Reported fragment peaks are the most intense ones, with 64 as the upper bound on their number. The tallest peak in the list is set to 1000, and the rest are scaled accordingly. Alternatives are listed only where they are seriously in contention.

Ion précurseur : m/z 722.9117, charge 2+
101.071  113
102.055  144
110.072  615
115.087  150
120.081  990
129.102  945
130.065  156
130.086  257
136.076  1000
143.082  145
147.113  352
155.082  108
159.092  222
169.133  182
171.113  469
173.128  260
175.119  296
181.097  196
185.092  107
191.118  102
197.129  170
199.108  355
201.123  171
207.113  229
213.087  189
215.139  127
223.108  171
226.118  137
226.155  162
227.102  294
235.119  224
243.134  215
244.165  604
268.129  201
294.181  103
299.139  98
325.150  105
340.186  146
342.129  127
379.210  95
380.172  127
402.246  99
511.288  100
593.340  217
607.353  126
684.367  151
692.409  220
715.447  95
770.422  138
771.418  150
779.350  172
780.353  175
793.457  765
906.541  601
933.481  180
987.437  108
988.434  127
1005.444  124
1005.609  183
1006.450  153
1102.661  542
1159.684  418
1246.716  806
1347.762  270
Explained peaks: 175.119 y1, 379.210 y3, 593.340 y5, 692.409 y6, 793.457 y7, 906.541 y8, 1005.609 y9, 1102.661 y10, 1159.684 y11, 1246.716 y12, 1347.762 y13, 199.108 b2, 181.097 b2-H2O, 268.129 b3-H2O, 325.150 b4-H2O, 171.113 a2, 155.082 GP internal, 169.133 PV-CO internal, 173.128 TV-CO internal, 197.129 PV internal, 201.123 TV internal, 215.139 LT internal, 120.081 imm. F
Candidates: {"PTSGPVLTVTLFGR": "near certain"}
Modified residues: none; Formula: C66H109N17O19; Theoretical neutral mass: 1443.8086 Da; Precursor error: +0.2 ppm; Protein's organism: Homo sapiens

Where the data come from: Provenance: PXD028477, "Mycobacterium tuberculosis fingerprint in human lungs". The study covers Homo sapiens and Mycobacterium tuberculosis H37Rv. Recorded for this sample: material: exhaled breath condensate; extract: total protein, trypsin digest. The proteins were cleaved with trypsin. The mass spectrometer used for acquisition was Q Exactive HF-X.